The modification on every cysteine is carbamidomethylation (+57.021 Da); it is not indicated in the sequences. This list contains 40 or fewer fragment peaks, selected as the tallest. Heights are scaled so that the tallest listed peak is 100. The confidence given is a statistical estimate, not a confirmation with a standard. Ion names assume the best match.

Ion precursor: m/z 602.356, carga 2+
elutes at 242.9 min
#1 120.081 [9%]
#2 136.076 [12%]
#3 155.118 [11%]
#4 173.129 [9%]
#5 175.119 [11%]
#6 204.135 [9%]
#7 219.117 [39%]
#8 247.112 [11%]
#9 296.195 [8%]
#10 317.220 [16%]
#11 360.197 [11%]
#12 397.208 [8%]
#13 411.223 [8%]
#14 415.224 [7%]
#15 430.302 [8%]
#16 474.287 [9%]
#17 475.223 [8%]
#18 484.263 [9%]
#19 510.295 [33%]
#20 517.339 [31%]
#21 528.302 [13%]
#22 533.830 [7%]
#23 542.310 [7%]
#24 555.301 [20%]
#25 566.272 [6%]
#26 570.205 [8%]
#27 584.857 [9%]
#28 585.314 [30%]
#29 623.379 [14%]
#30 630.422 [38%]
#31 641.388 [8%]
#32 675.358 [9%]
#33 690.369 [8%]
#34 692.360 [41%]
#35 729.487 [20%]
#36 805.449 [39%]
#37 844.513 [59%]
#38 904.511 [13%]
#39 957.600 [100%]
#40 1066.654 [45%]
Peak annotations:
mz,ion
204.14,y2
219.12,a2
247.11,b2
296.20,b3-CH4SO
317.22,y3
360.20,b3
411.22,b4-CH4SO
430.30,y4
475.22,b4
510.30,b5-CH4SO
517.34,y5
623.38,b6-CH4SO
630.42,y6
729.49,y7
844.51,y8
957.60,y9
Putative IDs:
1. M(+15.99)VLDVISLLGK 0.99
Modified residues: oxidation on M1 | Molecular formula: C54H98N12O16S | Species: Toxoplasma gondii

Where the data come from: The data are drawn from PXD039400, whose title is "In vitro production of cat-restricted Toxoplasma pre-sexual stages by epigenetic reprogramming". Organisms in this study: Homo sapiens and Toxoplasma gondii RH. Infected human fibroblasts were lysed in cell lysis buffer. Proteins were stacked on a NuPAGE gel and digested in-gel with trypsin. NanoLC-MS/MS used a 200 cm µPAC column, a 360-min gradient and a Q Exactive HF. The sample: strain: RH AP2XII-1 mAID / AP2XI-2 mAID; material: infected human foreskin fibroblast cells; genotype: AP2XII-1 and AP2XI-2 conditional double knockdown (auxin-inducible degron); treatment: indole-3-acetic acid (AP2 depletion); time: 48 h; medium: DMEM with 10% fetal bovine serum. Enzymatic digestion was performed using trypsin. Recorded on Q Exactive HF.